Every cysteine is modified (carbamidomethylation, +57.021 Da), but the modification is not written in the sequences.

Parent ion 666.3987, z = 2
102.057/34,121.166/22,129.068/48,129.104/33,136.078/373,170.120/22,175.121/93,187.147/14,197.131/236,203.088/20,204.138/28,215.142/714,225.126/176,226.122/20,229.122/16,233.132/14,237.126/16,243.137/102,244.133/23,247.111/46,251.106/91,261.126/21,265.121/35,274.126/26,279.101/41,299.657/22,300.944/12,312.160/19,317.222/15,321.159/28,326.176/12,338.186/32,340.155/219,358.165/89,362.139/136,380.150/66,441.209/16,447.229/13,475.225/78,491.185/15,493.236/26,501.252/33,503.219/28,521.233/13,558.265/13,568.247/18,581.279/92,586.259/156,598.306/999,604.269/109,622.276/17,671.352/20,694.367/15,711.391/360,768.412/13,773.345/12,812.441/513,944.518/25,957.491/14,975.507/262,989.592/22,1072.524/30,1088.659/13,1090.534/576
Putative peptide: unidentified

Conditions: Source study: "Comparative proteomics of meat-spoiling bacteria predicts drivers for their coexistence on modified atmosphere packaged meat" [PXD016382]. Sample details: material: bacterial cells; medium: meat simulation medium; time: exponential growth phase. The proteins had been digested by trypsin. Spectra were recorded on Q Exactive HF-X using HCD fragmentation.